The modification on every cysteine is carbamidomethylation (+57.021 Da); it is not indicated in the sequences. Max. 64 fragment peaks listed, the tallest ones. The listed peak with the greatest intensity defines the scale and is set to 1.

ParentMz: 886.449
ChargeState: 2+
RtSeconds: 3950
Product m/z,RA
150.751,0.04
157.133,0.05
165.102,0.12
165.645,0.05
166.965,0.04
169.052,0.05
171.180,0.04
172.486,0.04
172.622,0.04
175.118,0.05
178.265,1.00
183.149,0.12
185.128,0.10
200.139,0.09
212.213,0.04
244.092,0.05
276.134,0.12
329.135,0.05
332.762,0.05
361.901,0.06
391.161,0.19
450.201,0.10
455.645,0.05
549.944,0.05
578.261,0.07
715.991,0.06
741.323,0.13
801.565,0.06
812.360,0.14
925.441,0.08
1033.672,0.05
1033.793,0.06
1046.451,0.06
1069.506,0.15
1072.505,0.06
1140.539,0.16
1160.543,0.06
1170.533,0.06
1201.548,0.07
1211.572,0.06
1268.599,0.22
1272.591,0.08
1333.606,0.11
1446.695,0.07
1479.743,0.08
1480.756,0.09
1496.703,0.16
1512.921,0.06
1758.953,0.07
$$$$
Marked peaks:
* 450.201 = y3
* 578.261 = y4
* 741.323 = y5
* 812.360 = y6
* 925.441 = y7
* 1072.505 = y8
* 1201.548 = y9
* 1272.591 = y10
* 185.128 = b2
* 157.133 = a2
Sequence: LALTTAEFLAYQCE[+14.0157]K
Estimated confidence: 0.85
Close rivals: other [0.15]
Modified residues: methylation on E14; Molecular formula: C80H126N18O25S; Monoisotopic mass: 1770.8862 Da; Order not shown by the fragments: L1-A2, L3-T5, C13-K15

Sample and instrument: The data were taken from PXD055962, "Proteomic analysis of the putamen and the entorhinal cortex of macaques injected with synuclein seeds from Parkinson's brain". Recorded for this sample: organism: Papio (baboon). Peptides were produced with trypsin as the protease. Spectra were recorded on Orbitrap Fusion Lumos using HCD fragmentation.